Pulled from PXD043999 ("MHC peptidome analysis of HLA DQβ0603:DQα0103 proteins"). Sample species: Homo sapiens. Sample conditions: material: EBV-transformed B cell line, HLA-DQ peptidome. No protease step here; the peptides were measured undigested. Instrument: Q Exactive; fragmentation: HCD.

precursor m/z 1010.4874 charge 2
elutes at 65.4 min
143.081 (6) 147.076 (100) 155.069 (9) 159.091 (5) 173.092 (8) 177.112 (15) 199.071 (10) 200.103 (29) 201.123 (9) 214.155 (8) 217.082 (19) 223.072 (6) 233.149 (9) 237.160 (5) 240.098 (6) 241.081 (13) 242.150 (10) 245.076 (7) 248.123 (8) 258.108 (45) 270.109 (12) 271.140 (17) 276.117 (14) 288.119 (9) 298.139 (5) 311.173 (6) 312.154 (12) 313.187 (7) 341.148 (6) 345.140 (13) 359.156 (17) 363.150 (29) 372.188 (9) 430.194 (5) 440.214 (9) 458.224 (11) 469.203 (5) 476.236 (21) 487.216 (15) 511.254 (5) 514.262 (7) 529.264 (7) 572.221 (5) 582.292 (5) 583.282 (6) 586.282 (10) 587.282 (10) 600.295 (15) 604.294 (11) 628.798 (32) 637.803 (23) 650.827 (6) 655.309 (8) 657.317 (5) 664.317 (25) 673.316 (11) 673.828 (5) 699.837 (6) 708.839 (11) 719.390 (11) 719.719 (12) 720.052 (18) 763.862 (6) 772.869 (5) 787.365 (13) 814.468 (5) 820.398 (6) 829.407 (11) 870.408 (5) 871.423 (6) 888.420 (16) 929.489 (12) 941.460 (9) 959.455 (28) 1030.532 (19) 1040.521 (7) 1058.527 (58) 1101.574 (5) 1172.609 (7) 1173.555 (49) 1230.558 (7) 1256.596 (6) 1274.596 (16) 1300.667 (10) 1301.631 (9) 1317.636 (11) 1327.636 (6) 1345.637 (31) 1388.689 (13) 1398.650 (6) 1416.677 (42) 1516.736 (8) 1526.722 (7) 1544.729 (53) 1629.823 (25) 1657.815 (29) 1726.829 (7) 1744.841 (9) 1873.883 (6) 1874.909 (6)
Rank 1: EDLRSWTAVDTAAQISEQ
Reliability: 99%
Modified residues: none; Molecular formula: C85H134N24O33; Monoisotopic mass: 2018.9545 Da; Mass error: +2.8 ppm; Bond coverage: 14 of 17; Measured neutral mass: 2018.960 Da; Stretches of unproven order: E1-D2, L3-R4, S5-W6
Fragment annotation:
147.08,y1
1058.53,b9
1544.73,b14
1173.56,b10
258.11,y2-H2O
1416.68,b13
628.80,b11-H2O^2
1345.64,b12
1657.82,b15
200.10,int AQ
363.15,y3
959.46,b8
664.32,b12-H2O^2
1629.82,a15
637.80,b11^2
476.24,y4
217.08,a2
1030.53,a9
359.16,int DTAA
271.14,int AAQ
888.42,b7
1274.60,b11
276.12,y2
345.14,y3-H2O
787.37,b6
270.11,int DTA-H2O
708.84,b13^2
829.41,b15^2
604.29,y5
673.32,b12^2
458.22,y4-H2O
1317.64,a12
587.28,b10^2
242.15,int QI
586.28,y5-H2O
201.12,int IS
288.12,int DTA
1744.84,b16
372.19,int TAAQ
1516.74,a14
173.09,int TA
214.16,int QI-CO
514.26,b4
313.19,int AQI
1526.72,b14-H2O
245.08,b2
1726.83,b16-H2O
1040.52,b9-H2O
1256.60,b11-H2O
820.40,b15-H2O^2
1873.88,b17
1327.64,b12-H2O
699.84,b13-H2O^2
583.28,b5-H2O
763.86,b14-H2O^2
1398.65,b13-H2O
143.08,int AA
772.87,b14^2
870.41,b7-H2O
657.32,y6-H2O
159.09,imm(W)